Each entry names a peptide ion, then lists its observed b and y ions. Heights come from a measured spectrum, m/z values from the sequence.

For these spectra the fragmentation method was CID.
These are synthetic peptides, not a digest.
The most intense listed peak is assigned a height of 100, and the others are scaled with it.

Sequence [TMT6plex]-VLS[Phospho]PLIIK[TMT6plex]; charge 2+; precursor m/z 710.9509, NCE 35
329.239	11	b1
376.276	15	y1
442.323	8	b2
489.360	20	y2
490.293	4	y6++
602.444	8	y3
609.321	2	b3
715.528	1	y4
812.581	100	y5
819.458	3	b5
932.542	10	b6
979.579	2	y6
1045.626	6	b7
1092.663	3	y7

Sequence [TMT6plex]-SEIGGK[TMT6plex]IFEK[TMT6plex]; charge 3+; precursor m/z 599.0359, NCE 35
317.202	12	b1
376.276	81	y1
446.245	55	b2
505.318	32	y2
515.818	80	b6++
559.329	35	b3
561.868	17	y5++
572.361	87	b7++
590.379	65	y6++
616.350	10	b4
618.889	70	y7++
645.895	59	b8++
652.387	66	y3
673.372	15	b5
675.431	100	y8++
710.416	89	b9++
739.953	24	y9++
765.471	29	y4
1122.729	1	y5
1236.772	2	y7
1290.782	2	b8

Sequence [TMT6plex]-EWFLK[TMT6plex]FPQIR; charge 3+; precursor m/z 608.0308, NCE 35
175.119	4	y1
288.203	2	y2
330.695	1	y5++
359.213	19	b1
509.324	8	y6++
513.314	22	y4
545.292	11	b2
565.866	13	y7++
581.855	49	b5++
639.400	17	y8++
655.389	100	b6++
660.383	14	y5
692.361	11	b3
703.915	3	b7++
732.440	33	y9++
767.945	100	b8++
805.445	8	b4
824.487	56	b9++
1017.641	2	y6
1130.725	1	y7
1309.771	2	b6

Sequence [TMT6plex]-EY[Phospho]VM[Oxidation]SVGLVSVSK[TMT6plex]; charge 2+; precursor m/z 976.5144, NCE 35
359.213	6	b1
376.276	14	y1
463.308	37	y2
562.376	14	y3
602.242	9	b2
649.408	63	y4
701.311	18	b3
748.477	29	y5
848.346	10	b4
861.561	11	y6
918.582	100	y7
935.378	75	b5
1017.651	21	y8
1034.447	10	b6
1091.468	6	b7
1104.683	19	y9
1204.552	16	b8
1251.718	8	y10
1303.621	34	b9
1350.786	3	y11
1390.653	1	b10
1489.721	2	b11
1576.753	2	b12
1593.816	3	y12

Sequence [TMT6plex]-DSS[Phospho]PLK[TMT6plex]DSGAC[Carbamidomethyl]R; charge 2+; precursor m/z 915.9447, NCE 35
335.150	2	y2
345.197	23	b1
432.229	3	b2
463.208	6	y4
550.240	100	y5
568.308	2	y8++
599.228	5	b3
616.835	12	y9++
641.328	4	b7++
665.267	24	y6
684.844	4	b8++
696.280	21	b4
700.334	2	y10++
713.355	2	b9++
743.850	52	y11++
748.874	1	b10++
809.364	20	b5
828.889	8	b11++
1022.525	7	y7
1135.609	1	y8
1166.622	19	b6
1232.662	48	y9
1281.649	45	b7
1368.681	1	b8
1399.660	2	y10
1486.692	16	y11
1656.771	2	b11

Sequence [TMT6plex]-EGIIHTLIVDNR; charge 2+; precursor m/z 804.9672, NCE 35
289.162	52	y2
359.213	17	b1
404.189	3	y3
415.740	1	y7++
416.234	13	b2
440.758	5	b6++
497.300	8	b7++
503.257	9	y4
529.318	37	b3
553.842	9	b8++
603.376	7	b9++
616.341	10	y5
625.864	3	y11++
642.402	35	b4
660.890	5	b10++
717.911	4	b11++
729.425	10	y6
779.461	23	b5
830.473	16	y7
880.509	9	b6
967.532	33	y8
993.593	11	b7
1080.616	30	y9
1106.677	14	b8
1193.700	6	y10
1205.745	11	b9
1250.722	23	y11
1320.772	100	b10
1434.815	11	b11

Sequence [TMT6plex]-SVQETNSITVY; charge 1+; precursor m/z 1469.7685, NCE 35
544.329	9	b3
673.372	21	b4
774.419	16	b5
888.462	29	b6
975.494	60	b7
1088.578	97	b8
1153.573	2	y10
1189.626	81	b9
1288.695	100	b10

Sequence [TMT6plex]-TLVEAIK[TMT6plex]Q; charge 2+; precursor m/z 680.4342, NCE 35
331.218	7	b1
344.731	80	y4++
444.302	100	b2
458.787	1	y6++
504.334	14	y2
515.329	99	y7++
543.370	13	b3
607.400	52	b7++
617.418	6	y3
672.413	21	b4
688.456	11	y4
743.450	10	b5
817.498	14	y5
856.534	8	b6
916.567	10	y6
1029.651	8	y7

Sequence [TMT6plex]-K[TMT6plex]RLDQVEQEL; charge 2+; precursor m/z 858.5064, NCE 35
389.203	2	y3
518.246	1	y4
550.353	22	b5++
587.428	6	b1
599.887	19	b6++
664.409	66	b7++
728.438	46	b8++
743.529	9	b2
745.373	18	y6
792.959	86	b9++
971.640	100	b4
973.484	2	y8
1099.699	4	b5
1129.585	6	y9
1198.767	4	b6
1327.810	7	b7
1455.868	1	b8

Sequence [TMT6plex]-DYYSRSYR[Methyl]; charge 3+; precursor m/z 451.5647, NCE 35
189.135	6	y1
298.169	2	y4++
341.685	4	y5++
345.197	59	b1
352.198	4	y2
423.217	4	y6++
439.230	16	y3
457.732	4	b5++
501.248	4	b6++
504.749	100	y7++
508.260	50	b2
582.780	16	b7++
671.324	18	b3
758.356	6	b4

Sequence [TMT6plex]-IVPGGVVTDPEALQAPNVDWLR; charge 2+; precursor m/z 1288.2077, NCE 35
442.323	14	b2
474.282	9	y3
589.309	2	y4
653.418	3	b5
752.487	6	b6
812.410	2	y14++
851.555	7	b7
862.934	2	y15++
899.473	11	y7
912.468	2	y16++
952.603	5	b8
962.002	1	y17++
970.510	6	y8
990.513	1	y18++
1067.630	71	b9
1098.569	5	y9
1117.084	4	y21++
1164.683	3	b10
1211.653	5	y10
1364.762	2	b12
1411.733	1	y12
1477.846	3	b13
1508.786	100	y13
1605.905	5	b14
1623.812	4	y14
1676.942	7	b15
1724.860	6	y15
1823.929	7	y16
1922.997	1	y17
1980.019	1	y18

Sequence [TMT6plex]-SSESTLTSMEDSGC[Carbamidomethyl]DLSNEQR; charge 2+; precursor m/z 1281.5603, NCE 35
404.234	3	b2
432.220	2	y3
533.277	9	b3
546.263	5	y4
583.249	1	y10++
620.309	12	b4
633.295	7	y5
705.284	2	y12++
721.357	16	b5
746.379	48	y6
770.804	1	y13++
814.320	2	y14++
834.441	24	b6
861.406	9	y7
864.844	2	y15++
921.386	2	y16++
935.488	15	b7
1021.437	6	y8
1022.520	15	b8
1078.458	10	y9
1079.947	6	y19++
1123.463	2	y20++
1153.561	8	b9
1165.490	100	y10
1282.603	5	b10
1397.630	63	b11
1409.560	7	y12
1484.662	5	b12
1540.600	9	y13
1541.684	12	b13
1627.632	13	y14
1701.714	2	b14
1728.680	14	y15
1816.741	22	b15
1841.764	3	y16
1929.826	2	b16
1942.812	3	y17

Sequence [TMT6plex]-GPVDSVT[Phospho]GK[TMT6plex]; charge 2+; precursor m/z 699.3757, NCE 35
287.192	6	b1
376.276	8	y1
433.297	100	y2
483.313	7	b3
507.757	3	y7++
556.284	2	y8++
598.340	100	b4
614.311	22	y3
685.372	4	b5
784.440	10	b6
800.412	36	y5
915.439	4	y6
965.454	2	b7
1014.507	2	y7
1022.476	2	b8
1111.560	3	y8

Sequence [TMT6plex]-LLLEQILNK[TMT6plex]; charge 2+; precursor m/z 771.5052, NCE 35
343.254	56	b1
376.276	34	y1
456.338	71	b2
490.319	61	y2
569.422	65	b3
600.382	1	y8++
603.403	100	y3
698.465	82	b4
716.487	52	y4
826.524	74	b5
844.545	68	y5
939.608	78	b6
973.588	73	y6
1052.692	53	b7
1086.672	73	y7
1166.735	23	b8
1199.756	65	y8